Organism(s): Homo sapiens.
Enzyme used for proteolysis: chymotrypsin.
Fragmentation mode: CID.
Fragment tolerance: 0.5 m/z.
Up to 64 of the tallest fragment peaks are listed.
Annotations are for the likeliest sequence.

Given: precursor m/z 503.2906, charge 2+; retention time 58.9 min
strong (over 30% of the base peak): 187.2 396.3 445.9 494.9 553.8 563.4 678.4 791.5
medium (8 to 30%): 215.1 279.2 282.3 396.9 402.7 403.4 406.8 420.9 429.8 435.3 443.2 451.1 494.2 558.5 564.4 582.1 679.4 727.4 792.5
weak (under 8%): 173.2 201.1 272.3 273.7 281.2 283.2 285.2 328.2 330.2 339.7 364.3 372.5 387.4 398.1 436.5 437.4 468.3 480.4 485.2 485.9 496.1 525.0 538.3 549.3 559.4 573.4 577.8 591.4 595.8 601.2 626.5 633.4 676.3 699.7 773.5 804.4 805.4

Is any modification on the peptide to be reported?
No, there is none to report.

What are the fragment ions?
396.3 y6(2+), 445.9 y7(2+), 563.4 y4, 678.4 y5, 791.5 y6, 187.2 a2, 494.2 prec-18(2+), 215.1 b2, 435.3 y3, 679.4 y5 isotope, 420.9 b7(2+), 727.4 b6, 443.2 b4, 282.3 y4(2+), 564.4 y4 isotope, 792.5 y6 isotope, 279.2 y2, 339.7 y5(2+), 328.2 b3, 773.5 y6-18, 436.5 y3 isotope

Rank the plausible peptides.
DVLDKRLF (very strong)

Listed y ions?
y2, y3, y4, y5, y6 and y7.

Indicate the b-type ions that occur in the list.
b2, b3, b4, b6 and b7.

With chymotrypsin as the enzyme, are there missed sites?
2; cleavage was missed after L3 and L7.

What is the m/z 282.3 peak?
The annotation at m/z 282.3 is y4(2+), which stands for the last 4 residues (KRLF), charge 2+.